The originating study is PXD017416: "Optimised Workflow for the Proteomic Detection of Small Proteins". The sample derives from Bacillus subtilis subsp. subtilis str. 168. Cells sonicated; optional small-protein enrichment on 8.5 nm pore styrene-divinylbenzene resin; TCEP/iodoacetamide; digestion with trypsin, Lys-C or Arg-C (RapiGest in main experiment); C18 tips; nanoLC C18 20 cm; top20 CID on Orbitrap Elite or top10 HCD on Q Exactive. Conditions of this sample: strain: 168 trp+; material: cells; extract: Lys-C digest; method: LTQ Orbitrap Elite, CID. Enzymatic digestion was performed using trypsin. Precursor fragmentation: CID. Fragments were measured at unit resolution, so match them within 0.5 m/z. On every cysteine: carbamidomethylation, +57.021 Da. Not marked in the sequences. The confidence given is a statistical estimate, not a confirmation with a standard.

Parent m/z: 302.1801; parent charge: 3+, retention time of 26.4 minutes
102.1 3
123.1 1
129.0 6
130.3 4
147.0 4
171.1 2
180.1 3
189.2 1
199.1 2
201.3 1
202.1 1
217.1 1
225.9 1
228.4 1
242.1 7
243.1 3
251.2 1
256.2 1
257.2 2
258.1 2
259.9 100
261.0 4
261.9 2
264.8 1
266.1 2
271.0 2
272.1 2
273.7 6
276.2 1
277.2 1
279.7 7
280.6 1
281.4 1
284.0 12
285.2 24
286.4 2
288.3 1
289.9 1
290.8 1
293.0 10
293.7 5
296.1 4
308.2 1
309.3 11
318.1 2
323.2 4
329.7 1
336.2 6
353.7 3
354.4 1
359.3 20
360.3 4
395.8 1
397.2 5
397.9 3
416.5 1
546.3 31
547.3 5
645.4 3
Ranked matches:
1. MQVTKGIK (prob. 65%)
2. another sequence or form (prob. 35%)
Peak labels: y1 = 147.0; y5 = 546.3; y5^2 = 273.7; b3 = 359.3; y1-18 = 129.0; b2 or y2 = 259.9; b3 M+1 = 360.3; y5 M+1 = 547.3